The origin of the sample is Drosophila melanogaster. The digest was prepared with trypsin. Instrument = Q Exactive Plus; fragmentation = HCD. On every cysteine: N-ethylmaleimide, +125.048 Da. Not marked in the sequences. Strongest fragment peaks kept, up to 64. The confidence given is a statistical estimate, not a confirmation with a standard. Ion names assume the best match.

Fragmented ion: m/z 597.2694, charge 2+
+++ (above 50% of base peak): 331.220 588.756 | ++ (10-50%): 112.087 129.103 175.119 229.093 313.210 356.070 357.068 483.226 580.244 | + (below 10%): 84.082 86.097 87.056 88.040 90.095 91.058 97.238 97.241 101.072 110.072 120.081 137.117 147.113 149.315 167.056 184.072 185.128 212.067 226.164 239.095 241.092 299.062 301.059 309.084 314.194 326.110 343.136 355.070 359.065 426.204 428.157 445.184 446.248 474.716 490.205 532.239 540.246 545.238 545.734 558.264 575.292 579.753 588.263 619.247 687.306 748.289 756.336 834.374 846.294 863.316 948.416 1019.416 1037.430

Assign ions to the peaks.
87.056 → a(1)
88.040 → imm. D
112.087 → imm. R-NH3
120.081 → imm. F
175.119 → y(1)
212.067 → b(2)-NH3
229.093 → b(2)
313.210 → y(2)-H2O
314.194 → y(2)-NH3
326.110 → b(3)-NH3
331.220 → y(2)
343.136 → b(3)
426.204 → y(6)++
446.248 → y(3)
474.716 → y(7)-NH3++
483.226 → y(7)++
490.205 → b(4)
540.246 → y(8)++
558.264 → y(4)-NH3
575.292 → y(4)
588.263 → precursor-H2O++
588.756 → precursor-NH3++
619.247 → b(5)
687.306 → y(5)-NH3
748.289 → b(6)
834.374 → y(6)-NH3
846.294 → b(7)-NH3
863.316 → b(7)
948.416 → y(7)-NH3
1019.416 → b(8)

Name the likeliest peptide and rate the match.
NNNFEEDRR
Reliability: almost certain
Competing matches: none close

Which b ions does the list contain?
b2, b3, b4, b5, b6, b7 and b8.

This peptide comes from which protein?
RNA-binding protein NOB1 (Dmel\CG2972, Q9W2Y4), residues 455 to 463.

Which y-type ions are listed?
y1, y2, y3, y4, y6, y7 and y8.

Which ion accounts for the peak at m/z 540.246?
Peak at m/z 540.246, assigned y(8)++: the last 8 residues (NNFEEDRR), charge 2+.